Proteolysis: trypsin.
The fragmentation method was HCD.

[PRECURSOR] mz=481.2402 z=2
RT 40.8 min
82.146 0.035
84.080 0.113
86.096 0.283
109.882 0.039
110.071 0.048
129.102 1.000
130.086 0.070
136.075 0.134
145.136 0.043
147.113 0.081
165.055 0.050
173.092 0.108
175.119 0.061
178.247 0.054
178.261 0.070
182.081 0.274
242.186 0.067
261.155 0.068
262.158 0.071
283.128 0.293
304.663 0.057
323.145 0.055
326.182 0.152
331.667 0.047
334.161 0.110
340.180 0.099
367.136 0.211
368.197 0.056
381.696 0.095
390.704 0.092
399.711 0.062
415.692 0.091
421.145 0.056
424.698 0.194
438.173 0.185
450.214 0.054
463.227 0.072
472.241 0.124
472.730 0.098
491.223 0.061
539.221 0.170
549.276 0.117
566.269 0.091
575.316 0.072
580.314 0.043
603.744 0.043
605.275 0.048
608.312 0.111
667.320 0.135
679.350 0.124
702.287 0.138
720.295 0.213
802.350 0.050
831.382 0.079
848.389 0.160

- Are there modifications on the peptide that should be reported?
  None.

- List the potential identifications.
  LKDNHATY, 99%

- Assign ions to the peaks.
  84.080 imm. K-NH3; 86.096 imm. L/I; 110.071 imm. H; 136.075 imm. Y; 173.092 int(AT); 182.081 y1; 242.186 b2; 283.128 y2; 304.663 b5²⁺; 323.145 int(NHA); 331.667 b6-NH3²⁺; 340.180 b6²⁺; 367.136 int(DNH); 381.696 b7-H2O²⁺; 390.704 b7²⁺; 415.692 y7-H2O²⁺; 424.698 y7²⁺; 438.173 int(DNHA); 472.241 precursor-H2O²⁺; 472.730 precursor-NH3²⁺; 491.223 y4; 605.275 y5; 608.312 b5; 679.350 b6; 702.287 y6-H2O; 720.295 y6; 848.389 y7

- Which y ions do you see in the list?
  y1, y2, y4, y5, y6 and y7.

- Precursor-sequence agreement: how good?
  Taking 481.2405 as the calculated m/z, the error equals -0.7 ppm.

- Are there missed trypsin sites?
  1; cleavage was missed after K2.

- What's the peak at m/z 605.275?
  Peak at m/z 605.275, assigned y5: the last 5 residues (NHATY), charge 1+.